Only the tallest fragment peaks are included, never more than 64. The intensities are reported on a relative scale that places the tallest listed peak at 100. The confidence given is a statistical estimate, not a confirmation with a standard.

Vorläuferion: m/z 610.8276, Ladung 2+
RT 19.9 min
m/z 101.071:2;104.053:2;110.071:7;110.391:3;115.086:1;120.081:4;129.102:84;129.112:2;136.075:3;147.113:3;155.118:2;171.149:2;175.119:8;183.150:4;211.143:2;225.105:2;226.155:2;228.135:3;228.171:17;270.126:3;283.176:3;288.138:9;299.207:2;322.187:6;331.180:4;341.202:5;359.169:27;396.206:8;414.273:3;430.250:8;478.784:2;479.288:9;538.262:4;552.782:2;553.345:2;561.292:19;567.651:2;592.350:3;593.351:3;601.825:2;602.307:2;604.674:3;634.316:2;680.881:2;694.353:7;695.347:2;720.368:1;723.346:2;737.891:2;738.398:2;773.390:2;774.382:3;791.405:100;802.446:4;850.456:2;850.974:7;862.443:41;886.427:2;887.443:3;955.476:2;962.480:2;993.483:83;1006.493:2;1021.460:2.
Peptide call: VKMAPGVSFER [98%]
Modifications: none
Mass error: +1.9 ppm
Matched intensity: 58%
From protein: ATP-dependent zinc metalloprotease FtsH (ftsH, B2UMY1)
Residues: 479-489
Taxon: Akkermansia muciniphila
Precursor neutral mass: 1219.641 Da
Order not shown by the fragments: G6-V7, S8-E10
Labelled peaks:
mz,ion
175.119,y1
538.262,y4
694.353,y6
791.405,y7
396.206,y7^2+
862.443,y8
993.483,y9
561.292,y10^2+
228.171,b2
430.250,b4
773.390,y7-H2O
774.382,y7-NH3
552.782,y10-NH3^2+
211.143,b2-NH3
341.202,b3-H2O
601.825,precursor-H2O^2+
331.180,int. KMA
104.053,imm M
120.081,imm F

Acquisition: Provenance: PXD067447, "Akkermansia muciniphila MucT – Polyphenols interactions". Sampled organism(s): Akkermansia muciniphila ATCC BAA-835. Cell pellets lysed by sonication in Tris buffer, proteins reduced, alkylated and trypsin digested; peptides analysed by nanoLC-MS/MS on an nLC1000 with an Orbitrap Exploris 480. Conditions of this sample: strain: MucT (ATCC BAA-835); material: cells; medium: basal medium; treatment: vehicle control; time: 21 h. The digesting enzyme was trypsin. MS instrument: Orbitrap Exploris 480 | fragmentation: HCD.